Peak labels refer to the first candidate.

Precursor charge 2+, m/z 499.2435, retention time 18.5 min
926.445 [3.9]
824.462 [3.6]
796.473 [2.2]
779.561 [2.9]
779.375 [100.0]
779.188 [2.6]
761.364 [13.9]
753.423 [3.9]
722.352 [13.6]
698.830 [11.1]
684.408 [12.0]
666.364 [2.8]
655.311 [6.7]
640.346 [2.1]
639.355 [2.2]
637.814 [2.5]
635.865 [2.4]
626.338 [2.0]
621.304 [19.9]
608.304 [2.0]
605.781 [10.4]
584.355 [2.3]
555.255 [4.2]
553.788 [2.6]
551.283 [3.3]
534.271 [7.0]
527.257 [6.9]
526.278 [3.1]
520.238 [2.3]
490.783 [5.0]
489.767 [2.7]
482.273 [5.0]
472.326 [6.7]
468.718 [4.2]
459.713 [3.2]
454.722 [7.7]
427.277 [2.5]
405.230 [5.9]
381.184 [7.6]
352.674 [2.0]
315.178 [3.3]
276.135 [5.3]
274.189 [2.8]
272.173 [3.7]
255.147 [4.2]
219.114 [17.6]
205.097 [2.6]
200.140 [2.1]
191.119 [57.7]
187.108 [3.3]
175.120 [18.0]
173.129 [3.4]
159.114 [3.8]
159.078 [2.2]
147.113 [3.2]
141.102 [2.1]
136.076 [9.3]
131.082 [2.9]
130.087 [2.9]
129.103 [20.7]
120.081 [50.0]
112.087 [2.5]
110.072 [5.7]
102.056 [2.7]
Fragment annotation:
Imm-E: 102.056
Imm-R-17: 112.087
Imm-F: 120.081
internal GT-28: 131.082
internal GT: 159.078
y1: 175.120
a2: 191.119
internal FG: 205.097
b2: 219.114
y2: 274.189
b3: 276.135
y6-18^2: 352.674
y7-18^2: 381.184
y3: 405.230
y8-18^2: 454.722
y4: 534.271
y5: 621.304
y6: 722.352
y7-18: 761.364
y7: 779.375
y8: 926.445
Peptide: AFGTSEMVR - confident, 99%
Modifications: none
Chemical formula: C42H68N12O14S
Theoretical neutral mass: 996.4699 Da
Matched intensity: 64%
Bonds covered: 8 of 8
Residues whose order the peaks leave open: none

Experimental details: Sample species: Desulfofundulus sp. TPOSR. Experimental condition: strain: TPOSR (DSM 110707); genome: GCF_011393055.1; material: cells; treatment: lactate (20 mM) as electron donor; time: mid-exponential phase. Protein cleavage by trypsin. Fragmentation by HCD; spectra measured on Orbitrap Exploris 480.